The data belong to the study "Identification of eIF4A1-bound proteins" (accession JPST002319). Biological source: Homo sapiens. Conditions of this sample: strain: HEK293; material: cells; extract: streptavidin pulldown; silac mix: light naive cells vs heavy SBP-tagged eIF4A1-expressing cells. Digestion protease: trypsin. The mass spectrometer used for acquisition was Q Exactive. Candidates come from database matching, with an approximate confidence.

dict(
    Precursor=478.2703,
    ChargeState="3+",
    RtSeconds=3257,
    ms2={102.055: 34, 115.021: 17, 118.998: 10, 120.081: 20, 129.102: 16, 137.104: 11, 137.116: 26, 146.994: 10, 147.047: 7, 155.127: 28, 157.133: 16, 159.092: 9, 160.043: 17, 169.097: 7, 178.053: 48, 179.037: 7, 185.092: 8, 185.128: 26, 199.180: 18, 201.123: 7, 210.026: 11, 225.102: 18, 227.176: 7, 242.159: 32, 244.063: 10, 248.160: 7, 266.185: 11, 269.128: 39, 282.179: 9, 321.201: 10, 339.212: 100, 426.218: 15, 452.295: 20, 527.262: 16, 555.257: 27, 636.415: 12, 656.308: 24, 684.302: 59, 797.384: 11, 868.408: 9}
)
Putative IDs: {"R(+10)VC(cam)EEIAIIPSK(+8)": "99%"}
Monoisotopic mass: 1431.7875 Da; Error: +1.1 ppm; Protein's organism: Homo sapiens; Neutral mass: 1431.789 Da; Order not shown by the fragments: R1-V2, A7-I8
Fragment matches: 155.127 y1+; 242.159 y2+; 339.212 y3+; 452.295 y4+; 636.415 y6+; 266.185 b2+; 426.218 b3+; 555.257 b4+; 684.302 b5+; 797.384 b6+; 137.116 y1-H2O+; 321.201 y3-H2O+; 269.128 b4-H2O++; 527.262 a4+; 656.308 a5+; 157.133 internal IA-CO; 185.092 internal PS; 185.128 internal IA; 199.180 internal II-CO; 227.176 internal II; 102.055 Imm-E